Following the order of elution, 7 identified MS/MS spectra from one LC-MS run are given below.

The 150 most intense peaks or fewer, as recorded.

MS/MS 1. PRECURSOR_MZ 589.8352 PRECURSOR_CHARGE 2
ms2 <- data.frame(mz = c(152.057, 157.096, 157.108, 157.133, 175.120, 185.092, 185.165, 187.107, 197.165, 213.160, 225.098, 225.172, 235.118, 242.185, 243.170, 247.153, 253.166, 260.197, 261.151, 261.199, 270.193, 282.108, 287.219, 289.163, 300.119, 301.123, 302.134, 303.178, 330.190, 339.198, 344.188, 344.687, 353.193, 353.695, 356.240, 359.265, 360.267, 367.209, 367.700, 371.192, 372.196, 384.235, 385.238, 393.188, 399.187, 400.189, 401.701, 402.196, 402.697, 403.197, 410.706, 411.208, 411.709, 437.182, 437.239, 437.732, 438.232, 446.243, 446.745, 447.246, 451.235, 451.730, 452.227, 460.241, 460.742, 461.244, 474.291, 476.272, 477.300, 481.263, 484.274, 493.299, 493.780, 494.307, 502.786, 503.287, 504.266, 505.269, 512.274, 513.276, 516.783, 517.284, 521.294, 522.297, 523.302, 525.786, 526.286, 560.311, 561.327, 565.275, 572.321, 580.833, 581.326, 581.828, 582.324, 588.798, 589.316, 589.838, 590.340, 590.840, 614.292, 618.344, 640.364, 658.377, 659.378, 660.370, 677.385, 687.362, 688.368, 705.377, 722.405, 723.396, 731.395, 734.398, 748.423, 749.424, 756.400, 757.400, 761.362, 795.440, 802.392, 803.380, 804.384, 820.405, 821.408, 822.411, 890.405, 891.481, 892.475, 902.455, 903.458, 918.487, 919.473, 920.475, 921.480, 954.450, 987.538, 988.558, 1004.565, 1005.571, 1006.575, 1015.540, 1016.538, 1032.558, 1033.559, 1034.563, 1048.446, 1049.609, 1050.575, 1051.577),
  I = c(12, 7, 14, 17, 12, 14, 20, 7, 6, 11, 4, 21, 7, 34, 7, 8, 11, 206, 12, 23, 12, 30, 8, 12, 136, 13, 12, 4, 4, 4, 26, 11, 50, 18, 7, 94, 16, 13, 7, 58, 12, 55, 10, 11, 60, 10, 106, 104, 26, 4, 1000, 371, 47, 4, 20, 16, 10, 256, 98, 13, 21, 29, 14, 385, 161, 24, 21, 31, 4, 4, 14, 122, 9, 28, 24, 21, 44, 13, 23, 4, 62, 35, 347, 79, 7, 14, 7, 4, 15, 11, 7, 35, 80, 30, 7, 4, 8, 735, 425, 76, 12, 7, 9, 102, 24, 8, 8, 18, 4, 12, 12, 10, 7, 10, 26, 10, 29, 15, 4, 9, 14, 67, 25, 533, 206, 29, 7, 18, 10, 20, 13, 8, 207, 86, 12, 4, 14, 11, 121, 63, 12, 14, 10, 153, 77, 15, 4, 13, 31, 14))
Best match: RLNHPSDVLK (99%)
Fragment annotation:
157.10 → int. PS-CO
185.09 → int. PS
185.17 → int. VL-CO
213.16 → int. VL
235.12 → int. HP
242.19 → y2-H2O
243.17 → y2-NH3
253.17 → b2-NH3
260.20 → y2
261.20 → y2 13C
270.19 → b2
282.11 → int. PSD-H2O
300.12 → int. PSD
301.12 → int. PSD 13C
302.13 → int. SDV
344.19 → b6-H2O 2+
344.69 → b6-H2O 2+ 13C
353.19 → b6 2+
353.70 → b6 2+ 13C
356.24 → a3
359.27 → y3
360.27 → y3 13C
367.21 → b3-NH3
384.24 → b3
385.24 → b3 13C
399.19 → int. PSDV
400.19 → int. PSDV 13C
401.70 → b7-H2O 2+
402.20 → b7-NH3 2+
402.70 → b7-NH3 2+ 13C
403.20 → b7-NH3 2+ 13C2
410.71 → b7 2+
411.21 → b7 2+ 13C
411.71 → b7 2+ 13C2
451.24 → b8-H2O 2+
451.73 → b8-NH3 2+
452.23 → b8-NH3 2+ 13C
460.24 → b8 2+
460.74 → b8 2+ 13C
461.24 → b8 2+ 13C2
474.29 → y4
493.30 → a4
494.31 → a4 13C
504.27 → b4-NH3
505.27 → b4-NH3 13C
512.27 → int. PSDVL
513.28 → int. PSDVL 13C
516.78 → b9 2+
517.28 → b9 2+ 13C
521.29 → b4
522.30 → b4 13C
523.30 → b4 13C2
561.33 → y5
580.83 → p-H2O 2+
581.33 → p-NH3 2+
581.83 → p-NH3 2+ 13C
589.84 → p 2+
590.34 → p 2+ 13C
590.84 → p 2+ 13C2
618.34 → b5
640.36 → y6-H2O
658.38 → y6
659.38 → y6 13C
677.39 → a6
687.36 → b6-H2O
688.37 → b6-H2O 13C
705.38 → b6
795.44 → y7
802.39 → b7-H2O
803.38 → b7-NH3
804.38 → b7-NH3 13C
820.41 → b7
821.41 → b7 13C
822.41 → b7 13C2
891.48 → a8
902.46 → b8-NH3
903.46 → b8-NH3 13C
919.47 → b8
920.48 → b8 13C
921.48 → b8 13C2
1004.57 → a9
1005.57 → a9 13C
1006.58 → a9 13C2
1015.54 → b9-NH3
1016.54 → b9-NH3 13C
1032.56 → b9
1033.56 → b9 13C
1034.56 → b9 13C2

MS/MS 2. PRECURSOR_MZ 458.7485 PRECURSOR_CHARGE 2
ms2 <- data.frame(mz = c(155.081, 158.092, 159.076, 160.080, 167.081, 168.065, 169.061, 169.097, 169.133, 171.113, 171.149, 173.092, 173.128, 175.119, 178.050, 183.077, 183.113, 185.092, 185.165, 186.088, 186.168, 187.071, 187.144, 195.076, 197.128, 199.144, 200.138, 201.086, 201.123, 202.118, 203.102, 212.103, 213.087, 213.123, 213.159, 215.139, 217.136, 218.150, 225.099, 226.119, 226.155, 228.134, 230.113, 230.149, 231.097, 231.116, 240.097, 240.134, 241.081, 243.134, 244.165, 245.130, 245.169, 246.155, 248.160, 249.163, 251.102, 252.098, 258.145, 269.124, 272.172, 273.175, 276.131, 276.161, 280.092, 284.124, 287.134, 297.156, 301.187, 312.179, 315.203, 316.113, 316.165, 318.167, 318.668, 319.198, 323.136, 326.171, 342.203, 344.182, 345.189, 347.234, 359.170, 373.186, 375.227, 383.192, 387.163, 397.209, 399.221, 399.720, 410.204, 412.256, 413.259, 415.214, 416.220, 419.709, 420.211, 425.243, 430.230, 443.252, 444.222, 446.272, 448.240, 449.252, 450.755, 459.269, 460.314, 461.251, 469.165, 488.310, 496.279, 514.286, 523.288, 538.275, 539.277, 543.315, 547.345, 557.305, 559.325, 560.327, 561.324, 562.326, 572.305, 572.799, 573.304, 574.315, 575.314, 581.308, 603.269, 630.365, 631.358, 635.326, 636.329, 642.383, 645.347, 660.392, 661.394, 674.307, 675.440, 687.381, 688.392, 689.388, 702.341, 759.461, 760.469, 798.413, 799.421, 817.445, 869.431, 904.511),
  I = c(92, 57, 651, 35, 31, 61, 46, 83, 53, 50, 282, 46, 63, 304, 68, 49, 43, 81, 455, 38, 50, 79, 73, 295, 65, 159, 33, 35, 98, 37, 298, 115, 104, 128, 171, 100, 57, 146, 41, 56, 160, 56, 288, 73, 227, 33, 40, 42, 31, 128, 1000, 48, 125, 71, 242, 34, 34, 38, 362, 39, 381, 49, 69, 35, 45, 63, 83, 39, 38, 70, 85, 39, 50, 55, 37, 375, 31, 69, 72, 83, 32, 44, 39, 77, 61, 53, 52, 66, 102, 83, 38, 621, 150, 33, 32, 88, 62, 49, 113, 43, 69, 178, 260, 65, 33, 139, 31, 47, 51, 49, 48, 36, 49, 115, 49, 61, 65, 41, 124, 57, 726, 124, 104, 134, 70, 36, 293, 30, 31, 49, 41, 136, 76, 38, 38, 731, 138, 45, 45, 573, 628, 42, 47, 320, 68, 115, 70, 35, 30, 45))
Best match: TQGAFPAPK (99%)
Fragment annotation:
202.12 → a2
212.10 → b2-H2O
213.09 → b2-NH3
226.16 → y2-H2O
230.11 → b2
231.12 → b2 13C
244.17 → y2
245.17 → y2 13C
269.12 → b3-H2O
287.13 → b3
315.20 → y3
316.17 → int. AFP
373.19 → int. GAFP
412.26 → y4
413.26 → y4 13C
559.33 → y5
560.33 → y5 13C
630.37 → y6
687.38 → y7
798.41 → y8-NH3
799.42 → y8-NH3 13C
Looks chimeric with: SAVVIETAK [z=2] - b2 159.08, y2 218.15, b3 258.15, y3 319.20, y4 448.24, y5 561.32, y6 660.39, y7 759.46

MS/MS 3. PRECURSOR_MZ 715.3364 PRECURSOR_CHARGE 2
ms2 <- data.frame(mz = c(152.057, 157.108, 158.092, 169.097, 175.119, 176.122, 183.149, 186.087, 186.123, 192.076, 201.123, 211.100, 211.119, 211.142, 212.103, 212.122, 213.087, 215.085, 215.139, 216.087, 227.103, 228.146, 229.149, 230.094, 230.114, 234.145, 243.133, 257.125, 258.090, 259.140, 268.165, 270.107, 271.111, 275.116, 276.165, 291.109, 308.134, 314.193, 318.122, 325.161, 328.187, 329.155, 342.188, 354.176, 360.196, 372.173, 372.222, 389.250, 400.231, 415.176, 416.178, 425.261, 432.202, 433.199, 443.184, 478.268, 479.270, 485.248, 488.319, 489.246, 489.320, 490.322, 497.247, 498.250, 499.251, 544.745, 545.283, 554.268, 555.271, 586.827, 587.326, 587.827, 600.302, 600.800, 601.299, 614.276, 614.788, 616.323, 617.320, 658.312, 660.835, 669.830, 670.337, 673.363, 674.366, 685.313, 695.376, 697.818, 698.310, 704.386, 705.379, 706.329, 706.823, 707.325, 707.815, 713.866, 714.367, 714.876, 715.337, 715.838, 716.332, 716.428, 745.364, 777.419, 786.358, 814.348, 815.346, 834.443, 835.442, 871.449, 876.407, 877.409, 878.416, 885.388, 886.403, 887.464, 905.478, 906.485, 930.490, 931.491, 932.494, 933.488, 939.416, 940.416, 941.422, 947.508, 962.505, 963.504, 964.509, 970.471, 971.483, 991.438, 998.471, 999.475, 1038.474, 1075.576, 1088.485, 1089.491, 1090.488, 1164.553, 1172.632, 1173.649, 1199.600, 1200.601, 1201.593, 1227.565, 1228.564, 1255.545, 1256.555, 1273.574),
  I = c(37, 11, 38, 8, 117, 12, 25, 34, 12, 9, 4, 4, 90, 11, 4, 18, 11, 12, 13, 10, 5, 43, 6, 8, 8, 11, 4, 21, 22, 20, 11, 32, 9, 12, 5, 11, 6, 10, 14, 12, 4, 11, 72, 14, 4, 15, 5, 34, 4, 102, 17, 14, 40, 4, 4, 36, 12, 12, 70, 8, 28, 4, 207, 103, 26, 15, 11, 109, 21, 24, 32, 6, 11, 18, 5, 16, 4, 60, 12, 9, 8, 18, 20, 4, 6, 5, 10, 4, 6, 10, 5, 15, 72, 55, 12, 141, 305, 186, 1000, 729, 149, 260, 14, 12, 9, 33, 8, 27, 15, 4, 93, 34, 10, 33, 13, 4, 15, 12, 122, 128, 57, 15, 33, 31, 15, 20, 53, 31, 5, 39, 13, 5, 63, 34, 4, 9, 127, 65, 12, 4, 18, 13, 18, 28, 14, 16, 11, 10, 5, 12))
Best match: NARPDMEALPC[Carbamidomethyl]R (99%)
Fragment annotation:
157.11 → y1-H2O
158.09 → a2
175.12 → y1
176.12 → y1 13C
183.15 → int. LP-CO
186.09 → b2
211.14 → int. LP
213.09 → int. PD
230.09 → int. PC[Carbamidomethyl]-CO
258.09 → int. PC[Carbamidomethyl]
314.19 → a3
318.12 → y2-NH3
325.16 → b3-NH3
342.19 → b3
415.18 → y3-NH3
416.18 → y3-NH3 13C
432.20 → y3
544.75 → y9 2+
545.28 → y4
554.27 → b5
555.27 → b5 13C
616.32 → y5
658.31 → y11 2+
685.31 → b6
706.33 → p-H2O 2+
706.82 → p-NH3 2+
707.33 → p-NH3 2+ 13C
715.34 → p 2+
715.84 → p 2+ 13C
745.36 → y6
786.36 → a7
814.35 → b7
815.35 → b7 13C
876.41 → y7
877.41 → y7 13C
878.42 → y7 13C2
885.39 → b8
970.47 → a9
971.48 → a9 13C
991.44 → y8
998.47 → b9
999.48 → b9 13C
1088.49 → y9
1089.49 → y9 13C
1090.49 → y9 13C2
1227.57 → y10-NH3
1228.56 → y10-NH3 13C
1255.55 → b11
1256.56 → b11 13C
Looks chimeric with: ARPGDPETDVLTR [z=2] - b2 228.15, y2 276.17, y3 389.25, y4 488.32, b5 497.25, y8 930.49, b9 939.42

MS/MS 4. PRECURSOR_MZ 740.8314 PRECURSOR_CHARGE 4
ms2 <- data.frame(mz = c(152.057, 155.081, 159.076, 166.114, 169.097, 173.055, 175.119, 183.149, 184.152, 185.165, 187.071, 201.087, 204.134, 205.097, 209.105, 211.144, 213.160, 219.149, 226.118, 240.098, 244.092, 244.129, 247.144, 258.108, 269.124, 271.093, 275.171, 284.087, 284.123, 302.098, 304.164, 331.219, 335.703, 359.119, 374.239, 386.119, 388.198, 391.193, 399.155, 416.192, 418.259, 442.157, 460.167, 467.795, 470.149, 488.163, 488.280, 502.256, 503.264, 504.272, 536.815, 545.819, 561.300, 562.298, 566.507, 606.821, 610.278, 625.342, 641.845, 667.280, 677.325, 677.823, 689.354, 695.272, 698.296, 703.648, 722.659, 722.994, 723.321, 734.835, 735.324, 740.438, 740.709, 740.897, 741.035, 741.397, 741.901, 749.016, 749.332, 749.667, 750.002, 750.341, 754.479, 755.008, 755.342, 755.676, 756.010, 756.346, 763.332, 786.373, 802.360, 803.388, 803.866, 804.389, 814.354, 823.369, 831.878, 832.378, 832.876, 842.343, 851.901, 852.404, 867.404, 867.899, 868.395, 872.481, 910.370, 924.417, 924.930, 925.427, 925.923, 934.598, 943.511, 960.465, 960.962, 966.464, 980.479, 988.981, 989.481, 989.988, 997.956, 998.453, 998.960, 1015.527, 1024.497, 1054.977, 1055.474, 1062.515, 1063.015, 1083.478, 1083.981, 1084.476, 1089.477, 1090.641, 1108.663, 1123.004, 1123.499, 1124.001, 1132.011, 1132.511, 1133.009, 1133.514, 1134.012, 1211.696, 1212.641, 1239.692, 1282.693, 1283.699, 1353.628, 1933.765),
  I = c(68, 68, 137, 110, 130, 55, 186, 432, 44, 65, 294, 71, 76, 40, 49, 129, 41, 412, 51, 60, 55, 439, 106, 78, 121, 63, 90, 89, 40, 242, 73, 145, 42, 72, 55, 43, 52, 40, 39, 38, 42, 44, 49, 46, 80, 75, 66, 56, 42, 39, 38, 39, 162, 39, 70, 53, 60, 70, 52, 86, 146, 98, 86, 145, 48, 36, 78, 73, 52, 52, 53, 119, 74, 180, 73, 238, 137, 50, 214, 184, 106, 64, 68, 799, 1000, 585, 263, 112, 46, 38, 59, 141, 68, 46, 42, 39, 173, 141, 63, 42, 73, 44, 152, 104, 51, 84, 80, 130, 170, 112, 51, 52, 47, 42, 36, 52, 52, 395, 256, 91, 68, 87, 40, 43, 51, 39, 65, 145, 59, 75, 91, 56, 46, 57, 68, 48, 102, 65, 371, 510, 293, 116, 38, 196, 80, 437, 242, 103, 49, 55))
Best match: GEDGEPIPGNFNAGHDYGTAGLSEEDRR (99%)
Fragment annotation:
159.08 → a2
166.11 → y2 2+
175.12 → y1
187.07 → b2
269.12 → int. PGN
284.09 → b3-H2O
284.12 → int. GEP
302.10 → b3
331.22 → y2
359.12 → b4
416.19 → int. PGNF
460.17 → a5
470.15 → b5-H2O
488.16 → b5
677.33 → y12 2+
677.82 → y12 2+ 13C
698.30 → b7
703.65 → y19 3+
722.66 → y20 3+
722.99 → y20 3+ 13C
734.84 → y13 2+
755.01 → y21 3+
755.34 → y21 3+ 13C
755.68 → y21 3+ 13C2
756.01 → y21 3+ 13C3
823.37 → y15-NH3 2+
831.88 → y15 2+
832.38 → y15 2+ 13C
832.88 → y15 2+ 13C2
924.42 → y17 2+
997.96 → y18 2+
998.45 → y18 2+ 13C
998.96 → y18 2+ 13C2
1054.98 → y19 2+
1055.47 → y19 2+ 13C
1083.48 → y20 2+
1083.98 → y20 2+ 13C
1084.48 → y20 2+ 13C2
1123.00 → y21-H2O 2+
1123.50 → y21-NH3 2+
1124.00 → y21-NH3 2+ 13C
1132.01 → y21 2+
1132.51 → y21 2+ 13C
1133.01 → y21 2+ 13C2
1133.51 → y21 2+ 13C3
1353.63 → y12
Looks chimeric with: VFGADDQAHPAVNYLHNVAGK [z=3] - y2 204.13, b2 247.14, y3 275.17, b3 304.16, y4 374.24, y5 488.28, y6 625.34, y9 1015.53, y12 1282.69

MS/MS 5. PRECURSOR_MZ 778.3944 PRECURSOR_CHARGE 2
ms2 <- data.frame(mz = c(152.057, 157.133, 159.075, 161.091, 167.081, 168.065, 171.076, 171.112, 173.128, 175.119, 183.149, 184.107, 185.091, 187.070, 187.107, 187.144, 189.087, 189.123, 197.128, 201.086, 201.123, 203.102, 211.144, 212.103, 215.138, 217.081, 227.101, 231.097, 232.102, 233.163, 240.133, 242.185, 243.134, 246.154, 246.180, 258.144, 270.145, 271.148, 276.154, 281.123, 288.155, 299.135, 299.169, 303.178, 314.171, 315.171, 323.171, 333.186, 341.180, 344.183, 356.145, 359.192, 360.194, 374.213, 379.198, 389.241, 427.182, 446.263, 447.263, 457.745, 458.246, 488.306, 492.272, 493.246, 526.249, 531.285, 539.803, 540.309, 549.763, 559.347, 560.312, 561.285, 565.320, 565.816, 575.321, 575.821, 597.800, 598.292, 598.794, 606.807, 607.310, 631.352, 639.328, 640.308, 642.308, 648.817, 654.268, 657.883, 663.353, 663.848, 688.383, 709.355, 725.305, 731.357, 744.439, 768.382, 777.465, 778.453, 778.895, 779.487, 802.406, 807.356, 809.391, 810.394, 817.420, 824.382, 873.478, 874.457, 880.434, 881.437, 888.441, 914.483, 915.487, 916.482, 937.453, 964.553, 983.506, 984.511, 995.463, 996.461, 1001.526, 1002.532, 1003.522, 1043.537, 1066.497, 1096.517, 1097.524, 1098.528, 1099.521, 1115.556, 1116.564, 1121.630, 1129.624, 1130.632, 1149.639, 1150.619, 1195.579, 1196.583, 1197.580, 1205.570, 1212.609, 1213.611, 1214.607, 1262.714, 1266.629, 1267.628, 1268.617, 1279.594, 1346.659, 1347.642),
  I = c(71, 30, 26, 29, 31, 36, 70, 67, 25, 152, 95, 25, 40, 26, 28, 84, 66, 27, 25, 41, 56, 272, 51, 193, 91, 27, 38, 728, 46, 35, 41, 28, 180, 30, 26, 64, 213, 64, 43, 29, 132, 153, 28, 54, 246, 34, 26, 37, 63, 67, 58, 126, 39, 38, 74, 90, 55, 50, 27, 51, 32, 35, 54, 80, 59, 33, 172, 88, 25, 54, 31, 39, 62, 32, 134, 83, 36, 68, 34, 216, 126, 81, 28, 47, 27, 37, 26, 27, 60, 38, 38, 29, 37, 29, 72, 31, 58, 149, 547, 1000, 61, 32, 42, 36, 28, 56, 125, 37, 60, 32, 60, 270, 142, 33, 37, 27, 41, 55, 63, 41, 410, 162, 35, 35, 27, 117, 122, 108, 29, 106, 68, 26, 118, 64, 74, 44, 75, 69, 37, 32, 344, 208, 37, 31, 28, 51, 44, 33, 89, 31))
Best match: TELPNSPEEAVLEK (99%)
Fragment annotation:
203.10 → a2
231.10 → b2
232.10 → b2 13C
258.14 → y2-H2O
276.15 → y2
281.12 → int. PNS-H2O
299.14 → int. PNS
344.18 → b3
356.15 → int. PEE
389.24 → y3
427.18 → int. PEEA
457.75 → y8 2+
458.25 → y8 2+ 13C
488.31 → y4
526.25 → int. PEEAV
549.76 → y10-NH3 2+
559.35 → y5
597.80 → y11-H2O 2+
598.29 → y11-NH3 2+
598.79 → y11-NH3 2+ 13C
606.81 → y11 2+
607.31 → y11 2+ 13C
642.31 → b6
654.27 → int. PNSPEE
663.35 → y12 2+
688.38 → y6
817.42 → y7
914.48 → y8
915.49 → y8 13C
916.48 → y8 13C2
983.51 → y9-H2O
1001.53 → y9
1002.53 → y9 13C
1115.56 → y10
1116.56 → y10 13C
1195.58 → y11-NH3
1196.58 → y11-NH3 13C
1197.58 → y11-NH3 13C2
1212.61 → y11
1213.61 → y11 13C
1214.61 → y11 13C2

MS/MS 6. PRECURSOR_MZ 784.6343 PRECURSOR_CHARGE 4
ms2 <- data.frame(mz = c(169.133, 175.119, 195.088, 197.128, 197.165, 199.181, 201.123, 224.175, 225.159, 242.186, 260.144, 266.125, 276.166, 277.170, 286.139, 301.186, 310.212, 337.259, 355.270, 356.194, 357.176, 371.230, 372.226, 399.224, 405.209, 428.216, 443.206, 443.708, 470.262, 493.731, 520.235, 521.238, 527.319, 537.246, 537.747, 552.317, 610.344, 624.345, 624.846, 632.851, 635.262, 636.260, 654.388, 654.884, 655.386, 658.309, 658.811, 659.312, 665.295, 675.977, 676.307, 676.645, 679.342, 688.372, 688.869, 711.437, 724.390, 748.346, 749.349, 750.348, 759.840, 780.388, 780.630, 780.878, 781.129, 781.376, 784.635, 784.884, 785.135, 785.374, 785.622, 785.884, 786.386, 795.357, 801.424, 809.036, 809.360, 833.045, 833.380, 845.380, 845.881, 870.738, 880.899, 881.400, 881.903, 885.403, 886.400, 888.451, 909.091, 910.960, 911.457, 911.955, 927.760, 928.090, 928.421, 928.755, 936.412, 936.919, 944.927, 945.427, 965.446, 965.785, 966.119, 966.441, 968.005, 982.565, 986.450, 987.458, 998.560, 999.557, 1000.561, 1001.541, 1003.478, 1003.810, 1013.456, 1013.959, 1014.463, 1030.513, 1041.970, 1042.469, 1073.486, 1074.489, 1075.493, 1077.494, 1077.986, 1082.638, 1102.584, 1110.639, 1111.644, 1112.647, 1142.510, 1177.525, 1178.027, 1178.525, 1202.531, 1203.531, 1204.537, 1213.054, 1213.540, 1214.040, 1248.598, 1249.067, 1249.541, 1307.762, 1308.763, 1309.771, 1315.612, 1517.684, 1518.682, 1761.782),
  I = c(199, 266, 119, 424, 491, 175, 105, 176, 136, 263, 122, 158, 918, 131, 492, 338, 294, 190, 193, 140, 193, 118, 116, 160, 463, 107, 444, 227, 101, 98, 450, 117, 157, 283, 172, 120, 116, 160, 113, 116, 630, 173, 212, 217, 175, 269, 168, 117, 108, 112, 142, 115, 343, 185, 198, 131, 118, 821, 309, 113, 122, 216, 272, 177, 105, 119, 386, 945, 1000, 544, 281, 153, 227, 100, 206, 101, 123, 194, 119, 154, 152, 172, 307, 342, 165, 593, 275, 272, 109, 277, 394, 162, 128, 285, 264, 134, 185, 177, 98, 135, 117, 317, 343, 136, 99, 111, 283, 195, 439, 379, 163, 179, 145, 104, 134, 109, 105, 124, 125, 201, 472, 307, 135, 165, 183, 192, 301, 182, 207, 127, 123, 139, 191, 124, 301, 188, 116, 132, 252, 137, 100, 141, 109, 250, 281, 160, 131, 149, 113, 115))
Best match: KLLGDLAAAEAGHQATASDLESTHLDDETR (99%)
Fragment annotation:
169.13 → b3-H2O 2+
175.12 → y1
195.09 → int. GH
224.18 → b2-H2O
225.16 → b2-NH3
242.19 → b2
266.13 → int. HQ
276.17 → y2
277.17 → y2 13C
286.14 → int. LGD
337.26 → b3-H2O
355.27 → b3
357.18 → int. GDLA
399.22 → int. LLGD
405.21 → y3
443.21 → y7 2+
443.71 → y7 2+ 13C
493.73 → y8 2+
520.24 → y4
521.24 → y4 13C
527.32 → b5
537.25 → y9 2+
537.75 → y9 2+ 13C
624.35 → b13 2+
624.85 → b13 2+ 13C
635.26 → y5
636.26 → y5 13C
658.31 → y11 2+
658.81 → y11 2+ 13C
659.31 → y11 2+ 13C2
675.98 → y18 3+
676.31 → y18 3+ 13C
676.65 → y18 3+ 13C2
688.37 → b14 2+
688.87 → b14 2+ 13C
711.44 → b7
748.35 → y6
749.35 → y6 13C
750.35 → y6 13C2
784.64 → p 4+
784.88 → p 4+ 13C
785.14 → p 4+ 13C2
801.42 → b17-NH3 2+
809.04 → y23 3+
845.38 → y15 2+
845.88 → y15 2+ 13C
880.90 → y16 2+
881.40 → y16 2+ 13C
881.90 → y16 2+ 13C2
885.40 → y7
886.40 → y7 13C
910.96 → b19 2+
911.46 → b19 2+ 13C
911.96 → b19 2+ 13C2
927.76 → y27 3+
928.09 → y27 3+ 13C
928.42 → y27 3+ 13C2
928.76 → y27 3+ 13C3
936.41 → y17-NH3 2+
936.92 → y17-NH3 2+ 13C
944.93 → y17 2+
945.43 → y17 2+ 13C
965.45 → y28 3+
965.79 → y28 3+ 13C
966.12 → y28 3+ 13C2
982.57 → b10
986.45 → y8
987.46 → y8 13C
1013.46 → y18 2+
1013.96 → y18 2+ 13C
1014.46 → y18 2+ 13C2
1041.97 → y19 2+
1042.47 → y19 2+ 13C
1073.49 → y9
1074.49 → y9 13C
1075.49 → y9 13C2
1077.49 → y20 2+
1177.53 → y22 2+
1178.03 → y22 2+ 13C
1178.53 → y22 2+ 13C2
1202.53 → y10
1203.53 → y10 13C
1204.54 → y10 13C2
1213.05 → y23 2+
1315.61 → y11
1517.68 → y13
1518.68 → y13 13C

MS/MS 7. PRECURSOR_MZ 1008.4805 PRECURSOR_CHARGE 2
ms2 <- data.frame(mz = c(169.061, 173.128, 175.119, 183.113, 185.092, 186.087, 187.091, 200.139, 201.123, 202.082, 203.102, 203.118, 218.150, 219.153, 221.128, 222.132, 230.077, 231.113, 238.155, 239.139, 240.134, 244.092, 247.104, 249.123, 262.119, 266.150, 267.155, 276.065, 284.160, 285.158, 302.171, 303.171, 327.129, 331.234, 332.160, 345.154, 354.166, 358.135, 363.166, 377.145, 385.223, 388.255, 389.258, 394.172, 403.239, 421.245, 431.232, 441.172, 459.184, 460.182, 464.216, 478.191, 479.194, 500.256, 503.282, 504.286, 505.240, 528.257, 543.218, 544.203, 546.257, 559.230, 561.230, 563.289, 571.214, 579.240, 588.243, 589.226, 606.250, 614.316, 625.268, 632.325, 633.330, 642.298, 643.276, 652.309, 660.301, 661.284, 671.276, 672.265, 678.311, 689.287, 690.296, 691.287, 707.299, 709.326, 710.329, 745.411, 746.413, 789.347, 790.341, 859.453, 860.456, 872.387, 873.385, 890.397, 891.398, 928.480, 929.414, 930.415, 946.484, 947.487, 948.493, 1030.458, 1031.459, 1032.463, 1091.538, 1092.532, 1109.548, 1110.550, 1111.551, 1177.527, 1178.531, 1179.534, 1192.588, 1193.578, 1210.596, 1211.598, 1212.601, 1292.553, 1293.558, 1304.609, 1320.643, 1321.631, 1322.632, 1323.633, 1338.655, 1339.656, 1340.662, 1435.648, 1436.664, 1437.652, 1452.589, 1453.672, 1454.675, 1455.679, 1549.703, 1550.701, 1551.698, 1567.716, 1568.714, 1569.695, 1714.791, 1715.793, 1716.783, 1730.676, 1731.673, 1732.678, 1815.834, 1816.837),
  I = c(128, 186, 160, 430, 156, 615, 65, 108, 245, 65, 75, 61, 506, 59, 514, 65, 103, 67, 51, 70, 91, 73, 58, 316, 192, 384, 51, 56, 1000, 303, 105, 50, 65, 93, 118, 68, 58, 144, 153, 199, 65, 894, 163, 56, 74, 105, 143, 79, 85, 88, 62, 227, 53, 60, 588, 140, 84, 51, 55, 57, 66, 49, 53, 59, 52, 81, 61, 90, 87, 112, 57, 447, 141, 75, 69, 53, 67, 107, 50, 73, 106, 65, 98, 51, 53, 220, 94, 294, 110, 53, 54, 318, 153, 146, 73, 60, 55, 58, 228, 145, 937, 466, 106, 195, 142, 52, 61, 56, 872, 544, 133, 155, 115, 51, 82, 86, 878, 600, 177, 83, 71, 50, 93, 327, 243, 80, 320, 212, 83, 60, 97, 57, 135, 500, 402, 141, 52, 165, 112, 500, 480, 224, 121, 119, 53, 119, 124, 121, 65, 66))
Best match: VTTFNDQTYSNLEDGLAK (99%)
Fragment annotation:
173.13 → a2
183.11 → b2-H2O
185.09 → int. TT-H2O
200.14 → y2-H2O
201.12 → b2
202.08 → int. SN
203.10 → int. TT
218.15 → y2
219.15 → y2 13C
221.13 → int. TF-CO
222.13 → int. TF-CO 13C
230.08 → int. ND
231.11 → int. TF-H2O
244.09 → int. DQ
249.12 → int. TF
262.12 → int. FN
284.16 → b3-H2O
302.17 → b3
303.17 → b3 13C
331.23 → y3
345.15 → int. TFN-H2O
358.14 → int. NDQ
363.17 → int. TFN
377.15 → int. FND
388.26 → y4
389.26 → y4 13C
431.23 → b4-H2O
459.18 → int. NDQT
464.22 → int. TTFN
478.19 → int. TFND
479.19 → int. TFND 13C
503.28 → y5
504.29 → y5 13C
546.26 → b5-NH3
614.32 → y6-H2O
632.33 → y6
633.33 → y6 13C
660.30 → b6-H2O
661.28 → b6-NH3
678.31 → b6
745.41 → y7
746.41 → y7 13C
789.35 → b7-NH3
859.45 → y8
860.46 → y8 13C
890.40 → b8-NH3
891.40 → b8-NH3 13C
928.48 → y9-H2O
946.48 → y9
947.49 → y9 13C
948.49 → y9 13C2
1091.54 → y10-H2O
1092.53 → y10-H2O 13C
1109.55 → y10
1110.55 → y10 13C
1111.55 → y10 13C2
1192.59 → y11-H2O
1193.58 → y11-NH3
1210.60 → y11
1211.60 → y11 13C
1212.60 → y11 13C2
1320.64 → y12-H2O
1321.63 → y12-NH3
1322.63 → y12-NH3 13C
1323.63 → y12-NH3 13C2
1338.66 → y12
1339.66 → y12 13C
1340.66 → y12 13C2
1436.66 → y13-NH3
1453.67 → y13
1454.68 → y13 13C
1455.68 → y13 13C2
1549.70 → y14-H2O
1550.70 → y14-NH3
1551.70 → y14-NH3 13C
1567.72 → y14
1568.71 → y14 13C
1714.79 → y15
1715.79 → y15 13C
1716.78 → y15 13C2
1815.83 → y16
1816.84 → y16 13C

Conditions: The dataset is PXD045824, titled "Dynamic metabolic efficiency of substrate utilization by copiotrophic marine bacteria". Species listed for the study: Alteromonas macleodii and Ruegeria pomeroyi DSS-3. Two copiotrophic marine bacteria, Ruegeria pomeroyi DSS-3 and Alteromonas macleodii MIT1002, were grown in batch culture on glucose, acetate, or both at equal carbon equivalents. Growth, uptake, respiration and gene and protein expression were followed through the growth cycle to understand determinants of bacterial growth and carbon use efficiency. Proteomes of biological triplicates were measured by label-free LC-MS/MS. enzyme=trypsin. MS used: Orbitrap Fusion.